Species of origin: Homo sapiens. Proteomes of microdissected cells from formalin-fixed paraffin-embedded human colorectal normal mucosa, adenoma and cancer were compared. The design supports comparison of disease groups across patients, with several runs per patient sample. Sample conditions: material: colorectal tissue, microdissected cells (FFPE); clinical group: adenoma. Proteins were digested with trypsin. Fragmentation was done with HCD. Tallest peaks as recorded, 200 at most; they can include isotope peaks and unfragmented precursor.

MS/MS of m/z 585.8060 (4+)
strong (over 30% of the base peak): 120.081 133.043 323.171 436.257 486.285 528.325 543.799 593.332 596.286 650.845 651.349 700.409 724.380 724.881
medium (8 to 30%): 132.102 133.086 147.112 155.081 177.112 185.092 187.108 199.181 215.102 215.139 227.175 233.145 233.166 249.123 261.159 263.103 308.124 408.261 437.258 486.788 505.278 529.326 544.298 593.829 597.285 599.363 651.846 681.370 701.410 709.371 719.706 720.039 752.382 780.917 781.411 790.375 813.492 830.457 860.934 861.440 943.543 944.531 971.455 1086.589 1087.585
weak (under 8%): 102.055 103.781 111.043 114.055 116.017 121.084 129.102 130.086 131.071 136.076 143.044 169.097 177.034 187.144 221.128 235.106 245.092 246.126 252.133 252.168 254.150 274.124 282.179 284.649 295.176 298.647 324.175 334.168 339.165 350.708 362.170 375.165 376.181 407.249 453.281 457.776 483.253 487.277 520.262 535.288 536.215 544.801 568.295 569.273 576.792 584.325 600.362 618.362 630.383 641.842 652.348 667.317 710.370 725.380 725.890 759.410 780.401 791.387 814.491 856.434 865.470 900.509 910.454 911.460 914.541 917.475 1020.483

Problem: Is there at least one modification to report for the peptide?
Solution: Yes, report acetylation on the N-terminus and carbamidomethylation on C8.

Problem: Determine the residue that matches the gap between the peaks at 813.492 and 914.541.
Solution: It works out to 101.049, which fits threonine (T) (residue mass 101.048).

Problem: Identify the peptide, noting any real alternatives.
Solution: (+42.01)-AAPGPALC(+57.02)LFDVDGTLTAPRQK (very high, 99%)

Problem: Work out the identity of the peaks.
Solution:
| m/z | ion |
|---|---|
| 147.11 | y1 +K |
| 528.33 | y4 +PRQ |
| 599.36 | y5 +A |
| 700.41 | y6 +T |
| 350.71 | y6^2 |
| 813.49 | y7 +L |
| 407.25 | y7^2 |
| 914.54 | y8 +T |
| 457.78 | y8^2 |
| 486.29 | y9^2 +G |
| 1086.59 | y10 +D |
| 543.80 | y10^2 |
| 593.33 | y11^2 +V |
| 650.85 | y12^2 +D |
| 724.38 | y13^2 +F |
| 483.25 | y13^3 |
| 780.92 | y14^2 +L |
| 860.93 | y15^2 +C(+57.02) |
| 917.48 | y16^2 +L |
| 114.06 | b1 +(+42.01)-A |
| 185.09 | b2 +A |
| 339.17 | b4 +PG |
| 129.10 | y1-18 |
| 130.09 | y1-17 |
| 535.29 | y10-17^2 |
| 641.84 | y12-18^2 |
| 254.15 | a3 |
| 155.08 | int. PG |
| 169.10 | int. AP |
| 187.11 | int. DV-28 |
| 187.14 | int. TL-28 |
| 215.10 | int. DV |
| 215.14 | int. TL |
| 233.17 | int. LF-28 |
| 235.11 | int. FD-28 |
| 246.13 | int. LC(+57.02)-28 |
| 252.13 | int. PGP |
| 261.16 | int. LF |
| 263.10 | int. FD |
| 274.12 | int. LC(+57.02) |
| 282.18 | int. PAL |
| 323.17 | int. APGP |
| 362.17 | int. FDV |
| 436.26 | int. PGPAL |
| 536.22 | int. C(+57.02)LFD |
| 596.29 | int. PGPALC(+57.02) |
| 120.08 | immonium F |
| 133.04 | immonium C(cam) |
| 121.08 | immonium F+i |
| 324.18 | int. APGP+i |
| 437.26 | int. PGPAL+i |
| 486.79 | y9^2+i |
| 529.33 | y4+i |
| 544.30 | y10^2+i |
| 544.80 | y10^2+2i |
| 593.83 | y11^2+i |
| 597.29 | int. PGPALC(+57.02)+i |
| 600.36 | y5+i |
| 651.35 | y12^2+i |
| 651.85 | y12^2+2i |
| 652.35 | y12^2+3i |
| 701.41 | y6+i |
| 724.88 | y13^2+i |
| 725.38 | y13^2+2i |
| 814.49 | y7+i |
| 861.44 | y15^2+i |
| 1087.59 | y10+i |

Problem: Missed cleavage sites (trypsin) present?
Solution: 1: after R20.

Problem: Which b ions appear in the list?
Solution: b1, b2 and b4.